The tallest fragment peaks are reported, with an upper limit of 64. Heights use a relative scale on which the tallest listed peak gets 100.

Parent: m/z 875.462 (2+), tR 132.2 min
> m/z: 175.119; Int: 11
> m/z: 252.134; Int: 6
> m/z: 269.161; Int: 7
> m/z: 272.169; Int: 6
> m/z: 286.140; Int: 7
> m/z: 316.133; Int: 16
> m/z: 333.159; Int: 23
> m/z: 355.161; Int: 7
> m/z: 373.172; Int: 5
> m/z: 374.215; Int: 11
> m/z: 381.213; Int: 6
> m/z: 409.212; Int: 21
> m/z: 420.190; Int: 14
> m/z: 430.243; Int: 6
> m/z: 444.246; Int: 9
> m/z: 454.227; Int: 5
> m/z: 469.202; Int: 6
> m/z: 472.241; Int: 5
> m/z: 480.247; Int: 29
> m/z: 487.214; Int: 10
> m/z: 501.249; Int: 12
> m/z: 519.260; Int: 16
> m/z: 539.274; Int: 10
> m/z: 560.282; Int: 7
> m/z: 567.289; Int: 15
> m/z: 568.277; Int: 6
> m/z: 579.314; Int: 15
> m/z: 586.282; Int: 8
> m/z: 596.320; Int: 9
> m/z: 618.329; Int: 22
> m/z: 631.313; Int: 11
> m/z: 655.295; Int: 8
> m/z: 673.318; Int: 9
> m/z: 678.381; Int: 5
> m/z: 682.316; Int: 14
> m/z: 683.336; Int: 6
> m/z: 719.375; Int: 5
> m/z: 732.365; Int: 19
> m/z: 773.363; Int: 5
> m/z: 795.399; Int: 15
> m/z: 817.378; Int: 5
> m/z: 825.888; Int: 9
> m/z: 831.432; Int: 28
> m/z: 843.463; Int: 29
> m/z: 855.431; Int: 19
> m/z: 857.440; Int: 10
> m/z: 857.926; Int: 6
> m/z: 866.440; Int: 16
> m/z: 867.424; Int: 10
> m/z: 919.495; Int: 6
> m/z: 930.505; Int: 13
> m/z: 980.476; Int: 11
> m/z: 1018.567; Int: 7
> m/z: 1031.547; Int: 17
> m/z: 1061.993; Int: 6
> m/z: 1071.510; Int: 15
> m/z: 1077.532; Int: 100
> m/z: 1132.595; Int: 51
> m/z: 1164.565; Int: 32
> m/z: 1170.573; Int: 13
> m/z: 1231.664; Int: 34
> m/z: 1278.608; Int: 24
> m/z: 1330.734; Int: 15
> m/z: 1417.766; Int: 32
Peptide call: [Carbamidomethyl]-M[Oxidation]KSVVTTVVTAADAAGR 50%; else M[Oxidation]K[Carbamidomethyl]SVVTTVVTAADAAGR 20%
The doubt is over which residue is modified.
Peak identities, taking the likeliest candidate: [(175.119, "y1+"), (374.215, "y4+"), (560.282, "y6+"), (631.313, "y7+"), (732.365, "y8+"), (831.432, "y9+"), (930.505, "y10+"), (1031.547, "y11+"), (1132.595, "y12+"), (1231.664, "y13+"), (1330.734, "y14+"), (1417.766, "y15+"), (333.159, "b2+"), (420.190, "b3+"), (519.260, "b4+"), (618.329, "b5+"), (719.375, "b6+"), (919.495, "b8+"), (1018.567, "b9+"), (269.161, "b2-CH4SO+"), (316.133, "b2-NH3+"), (501.249, "b4-H2O+"), (843.463, "parent-CH4SO++")]

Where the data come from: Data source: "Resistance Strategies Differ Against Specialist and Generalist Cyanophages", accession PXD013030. Sample conditions: organism: Synechococcus; treatment: cyanophage infection. Cleaved with trypsin. The spectra come from Q Exactive, and fragmentation was by HCD.